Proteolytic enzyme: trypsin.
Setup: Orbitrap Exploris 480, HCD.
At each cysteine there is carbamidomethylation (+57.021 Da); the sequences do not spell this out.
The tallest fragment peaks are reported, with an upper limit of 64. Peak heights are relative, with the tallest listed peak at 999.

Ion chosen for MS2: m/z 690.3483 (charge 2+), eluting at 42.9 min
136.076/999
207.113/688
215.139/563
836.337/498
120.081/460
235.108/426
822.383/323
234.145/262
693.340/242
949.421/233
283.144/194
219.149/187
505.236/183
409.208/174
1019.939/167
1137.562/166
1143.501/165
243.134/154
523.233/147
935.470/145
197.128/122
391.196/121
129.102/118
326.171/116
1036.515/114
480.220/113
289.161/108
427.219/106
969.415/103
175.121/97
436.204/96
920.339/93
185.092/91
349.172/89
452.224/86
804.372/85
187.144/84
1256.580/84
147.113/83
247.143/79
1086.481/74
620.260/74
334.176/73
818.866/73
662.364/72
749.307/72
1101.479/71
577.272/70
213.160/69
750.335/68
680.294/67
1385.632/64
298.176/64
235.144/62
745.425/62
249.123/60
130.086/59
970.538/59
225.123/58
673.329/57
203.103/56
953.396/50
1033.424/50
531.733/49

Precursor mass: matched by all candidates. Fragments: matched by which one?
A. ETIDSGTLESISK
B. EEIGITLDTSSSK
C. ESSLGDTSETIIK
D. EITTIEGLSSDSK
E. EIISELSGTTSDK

D, i.e. EITTIEGLSSDSK.

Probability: 99%
Peak identities: 129.102 -> y1-H2O, 130.086 -> y1-NH3, 147.113 -> y1, 215.139 -> a2, 225.123 -> b2-H2O, 234.145 -> y2, 243.134 -> b2, 326.171 -> b3-H2O, 349.172 -> y3, 427.219 -> b4-H2O, 436.204 -> y4, 523.233 -> y5, 693.340 -> y7, 804.372 -> y8-H2O, 822.383 -> y8, 935.470 -> y9, 1036.515 -> y10, 1137.562 -> y11